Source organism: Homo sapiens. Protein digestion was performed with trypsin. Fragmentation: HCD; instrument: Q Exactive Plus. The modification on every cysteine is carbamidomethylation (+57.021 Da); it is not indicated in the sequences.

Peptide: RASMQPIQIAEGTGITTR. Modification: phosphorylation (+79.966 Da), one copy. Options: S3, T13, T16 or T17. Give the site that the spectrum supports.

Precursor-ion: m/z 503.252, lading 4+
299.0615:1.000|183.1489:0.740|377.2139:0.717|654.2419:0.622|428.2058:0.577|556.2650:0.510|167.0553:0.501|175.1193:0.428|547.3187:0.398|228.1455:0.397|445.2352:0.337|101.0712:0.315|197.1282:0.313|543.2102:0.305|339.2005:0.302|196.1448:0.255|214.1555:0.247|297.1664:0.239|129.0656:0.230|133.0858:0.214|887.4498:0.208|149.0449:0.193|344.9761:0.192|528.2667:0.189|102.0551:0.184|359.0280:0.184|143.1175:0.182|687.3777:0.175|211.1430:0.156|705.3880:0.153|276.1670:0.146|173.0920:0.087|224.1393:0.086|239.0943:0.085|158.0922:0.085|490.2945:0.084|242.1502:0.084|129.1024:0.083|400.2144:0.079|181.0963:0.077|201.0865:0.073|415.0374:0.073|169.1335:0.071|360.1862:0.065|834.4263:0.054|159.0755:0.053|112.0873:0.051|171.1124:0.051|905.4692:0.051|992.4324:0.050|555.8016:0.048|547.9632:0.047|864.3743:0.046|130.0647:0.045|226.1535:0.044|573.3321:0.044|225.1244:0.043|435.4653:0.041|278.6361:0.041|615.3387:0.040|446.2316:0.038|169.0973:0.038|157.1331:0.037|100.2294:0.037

The ions b5 at 654.2419, y7 at 705.3880 and y8 at 834.4263 fit S3 and not T13. For y3 at 377.2139, y5 at 547.3187 and b5 at 654.2419, S3 gives a match and placement on T16 gives none. There is a fit between y3 at 377.2139, y5 at 547.3187 and b5 at 654.2419 and S3, and none between y3 at 377.2139, y5 at 547.3187 and b5 at 654.2419 and T17. S3 is the site: RAS[Phospho]MQPIQIAEGTGITTR.

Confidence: 99%
Ions assigned: 175.1193 (y1); 276.1670 (y2); 377.2139 (y3); 490.2945 (y4); 547.3187 (y5); 705.3880 (y7); 834.4263 (y8); 905.4692 (y9); 228.1455 (b2); 654.2419 (b5); 864.3743 (b7); 992.4324 (b8); 158.0922 (y1-NH3); 360.1862 (y3-NH3); 687.3777 (y7-H2O); 887.4498 (y9-H2O); 297.1664 (b3-H3PO4); 428.2058 (b4-H3PO4); 556.2650 (b5-H3PO4); 278.6361 (b5-H3PO4++); 143.1175 (internal-GI-CO); 159.0755 (internal-GT); 171.1124 (internal-GI); 173.0920 (internal-AE-CO); 183.1489 (internal-PI-CO); 201.0865 (internal-AE); 211.1430 (internal-PI); 214.1555 (internal-IQ-CO); 242.1502 (internal-IQ); 339.2005 (internal-QPI); 101.0712 (immonium Q); 102.0551 (immonium E); 112.0873 (immonium R-NH3)